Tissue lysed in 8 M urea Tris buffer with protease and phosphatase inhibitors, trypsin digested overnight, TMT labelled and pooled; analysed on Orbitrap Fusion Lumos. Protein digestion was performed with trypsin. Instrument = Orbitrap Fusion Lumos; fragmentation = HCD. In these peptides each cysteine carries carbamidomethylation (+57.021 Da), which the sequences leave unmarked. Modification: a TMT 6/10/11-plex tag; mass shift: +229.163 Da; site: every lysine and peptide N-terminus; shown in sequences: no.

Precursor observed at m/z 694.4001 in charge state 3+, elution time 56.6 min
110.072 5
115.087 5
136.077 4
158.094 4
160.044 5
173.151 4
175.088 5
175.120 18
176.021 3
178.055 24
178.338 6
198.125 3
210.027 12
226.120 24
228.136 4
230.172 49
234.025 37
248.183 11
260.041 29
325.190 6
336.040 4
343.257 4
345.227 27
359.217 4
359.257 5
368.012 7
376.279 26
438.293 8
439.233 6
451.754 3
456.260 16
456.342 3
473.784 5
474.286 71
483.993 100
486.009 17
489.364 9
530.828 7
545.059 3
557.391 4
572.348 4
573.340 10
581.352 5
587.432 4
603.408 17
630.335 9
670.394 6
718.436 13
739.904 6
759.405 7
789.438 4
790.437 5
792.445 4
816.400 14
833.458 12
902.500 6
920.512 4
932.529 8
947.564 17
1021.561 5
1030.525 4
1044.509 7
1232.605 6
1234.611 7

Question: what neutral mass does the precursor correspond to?
By the relation M = (m/z − 1.00728) × 3, M is 2080.178 Da.

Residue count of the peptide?
It has 12 residues.

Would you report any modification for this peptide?
Yes, it is modified: oxidation on W8.

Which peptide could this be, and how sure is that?
KSASDLTW[+15.9949]DNLK
How sure: fairly high

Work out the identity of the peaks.
230.172 is cleaved tag, 376.279 is y1, 451.754 is y5-H2O^2, 474.286 is b5^2, 489.364 is y2, 530.828 is b6^2, 572.348 is b7-H2O^2, 581.352 is b7^2, 587.432 is b1, 603.408 is y3, 718.436 is y4, 739.904 is b9^2, 902.500 is y5-H2O, 920.512 is y5, 947.564 is b5, 1021.561 is y6